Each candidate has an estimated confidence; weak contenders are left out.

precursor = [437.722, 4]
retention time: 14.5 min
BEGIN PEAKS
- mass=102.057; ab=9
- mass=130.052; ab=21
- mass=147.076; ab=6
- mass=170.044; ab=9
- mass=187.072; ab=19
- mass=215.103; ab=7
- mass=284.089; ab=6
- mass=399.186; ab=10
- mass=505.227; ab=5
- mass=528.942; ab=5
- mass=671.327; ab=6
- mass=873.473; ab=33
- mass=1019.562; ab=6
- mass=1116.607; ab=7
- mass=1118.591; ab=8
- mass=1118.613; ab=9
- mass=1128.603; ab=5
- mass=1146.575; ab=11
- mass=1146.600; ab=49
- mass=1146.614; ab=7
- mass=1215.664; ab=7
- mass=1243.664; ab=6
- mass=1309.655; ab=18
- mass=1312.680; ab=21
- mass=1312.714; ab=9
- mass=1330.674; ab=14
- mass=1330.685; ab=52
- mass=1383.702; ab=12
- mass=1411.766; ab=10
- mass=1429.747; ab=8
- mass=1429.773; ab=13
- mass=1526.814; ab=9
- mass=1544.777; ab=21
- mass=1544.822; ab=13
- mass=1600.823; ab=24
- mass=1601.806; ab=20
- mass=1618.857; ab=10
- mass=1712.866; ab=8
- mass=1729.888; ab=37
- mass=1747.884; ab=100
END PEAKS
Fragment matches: 147.076 (y1 +Q), 505.227 (y5), 215.103 (b2 +VD), 671.327 (b5 +YRH), 1146.600 (b9), 1243.664 (b10 +P), 1330.685 (b11 +S), 1429.747 (b12 +V), 1544.777 (b13 +D), 1601.806 (b14 +G), 130.052 (y1-17), 187.072 (y2-17), 1128.603 (b9-18), 1312.680 (b11-18), 1411.766 (b12-18), 1118.613 (a9), 1215.664 (a10), 1747.884 (prec), 399.186 (int PSVD)
Interpretation: VDYRHKFSLPSVDGQ, probability 0.99
Elemental formula: C78H118N22O24 | Calculated monoisotopic mass: 1746.8689 Da | Explained intensity: 59% | Backbone bonds with an ion: 8 of 14 | Protein: Cytokine receptor common subunit gamma (IL2RG, P31785) | Residues: 202-216 | Protein's organism: Homo sapiens | Measured neutral mass: 1746.859 Da

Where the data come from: The specimen is from Homo sapiens. Experimental condition: run type: fraction series; strain: IHW09072; material: HLA-homozygous B lymphoblastoid cells; medium: RPMI with 15% fetal bovine serum and sodium pyruvate; extract: HLA-DQ-bound peptides (SPVL3 antibody affinity eluate); fraction: RP-HPLC fraction 20. Which protease was used? None; the peptides were measured undigested. Analysis was carried out on TripleTOF 5600.